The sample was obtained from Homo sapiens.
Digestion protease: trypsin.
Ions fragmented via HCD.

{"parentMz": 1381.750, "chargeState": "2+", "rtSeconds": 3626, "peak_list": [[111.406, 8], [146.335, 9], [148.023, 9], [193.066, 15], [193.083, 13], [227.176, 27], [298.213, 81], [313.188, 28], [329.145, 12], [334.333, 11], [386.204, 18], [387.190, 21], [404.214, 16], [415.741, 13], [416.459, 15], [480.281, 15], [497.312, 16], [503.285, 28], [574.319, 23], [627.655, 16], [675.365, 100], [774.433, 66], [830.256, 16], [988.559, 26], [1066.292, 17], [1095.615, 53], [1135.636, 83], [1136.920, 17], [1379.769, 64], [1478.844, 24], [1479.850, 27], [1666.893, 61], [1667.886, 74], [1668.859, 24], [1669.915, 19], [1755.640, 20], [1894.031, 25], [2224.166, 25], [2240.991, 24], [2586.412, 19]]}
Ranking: {"LLALQAEENLGMVMIFTLVTAVQEK selected as M+1": "90%"}
Modifications: none | Molecular formula: C124H209N29O37S2 | Matched intensity: 73% | Protein: RWD domain-containing protein 1 (RWDD1, Q9H446) | Species: Homo sapiens | Residues the ladder does not order: L4-E8, N9-L10, G11-M12, M14-I15, T17-L18, Q23-K25
Ions assigned: 227.18: b2; 298.21: b3; 313.19: int. ALQ; 329.15: int. QAE; 386.20: y3-H2O; 387.19: y3-NH3; 404.21: y3; 503.29: y4; 574.32: y5; 675.37: y6; 774.43: y7; 988.56: y9; 1095.62: b10; 1135.64: y10; 1379.77: y12; 1478.84: y13; 1479.85: y13 13C; 1666.89: y15; 1667.89: y15 13C; 1894.03: y17